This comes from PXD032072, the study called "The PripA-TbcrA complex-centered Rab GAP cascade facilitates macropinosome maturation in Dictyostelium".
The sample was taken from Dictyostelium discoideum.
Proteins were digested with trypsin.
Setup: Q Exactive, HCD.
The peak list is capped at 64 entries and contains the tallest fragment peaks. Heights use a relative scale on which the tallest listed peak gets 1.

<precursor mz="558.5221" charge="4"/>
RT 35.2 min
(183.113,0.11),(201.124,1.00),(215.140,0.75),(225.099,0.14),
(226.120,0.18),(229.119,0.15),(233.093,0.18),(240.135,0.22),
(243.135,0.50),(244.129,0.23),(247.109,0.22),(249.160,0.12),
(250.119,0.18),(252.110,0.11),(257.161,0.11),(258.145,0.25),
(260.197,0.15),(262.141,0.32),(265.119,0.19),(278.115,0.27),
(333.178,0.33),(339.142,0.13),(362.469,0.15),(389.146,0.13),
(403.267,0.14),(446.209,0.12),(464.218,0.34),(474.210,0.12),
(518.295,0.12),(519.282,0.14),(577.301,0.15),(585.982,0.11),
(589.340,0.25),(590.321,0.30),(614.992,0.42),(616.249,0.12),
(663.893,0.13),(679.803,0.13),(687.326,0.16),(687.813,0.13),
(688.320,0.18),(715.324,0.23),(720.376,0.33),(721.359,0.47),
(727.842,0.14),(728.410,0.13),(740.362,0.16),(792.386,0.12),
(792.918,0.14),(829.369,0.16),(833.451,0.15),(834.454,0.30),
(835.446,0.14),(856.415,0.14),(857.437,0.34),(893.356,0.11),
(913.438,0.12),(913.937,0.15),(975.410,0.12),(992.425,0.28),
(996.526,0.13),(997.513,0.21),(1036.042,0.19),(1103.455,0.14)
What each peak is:
403.267 y3 +KQK
518.295 y4 +D
589.340 y5 +A
720.376 y6 +M
833.451 y7 +I
996.526 y8 +Y
856.415 y14++
913.438 y15++ +N
243.135 b2 +LE
257.161 y2-H2O
258.145 y2-NH3
215.140 a2
339.142 int SHN
446.209 int MADK
913.937 y15++ M+1
Peptide candidates:
#1 LEYNYN[+0.9840]SHNVYIMADKQK	45%
#2 LEYNYNSHN[+0.9840]VYIMADKQK	35%
#3 LEYN[+0.9840]YNSHNVYIMADKQK	10%
Observed mass: 2230.059 Da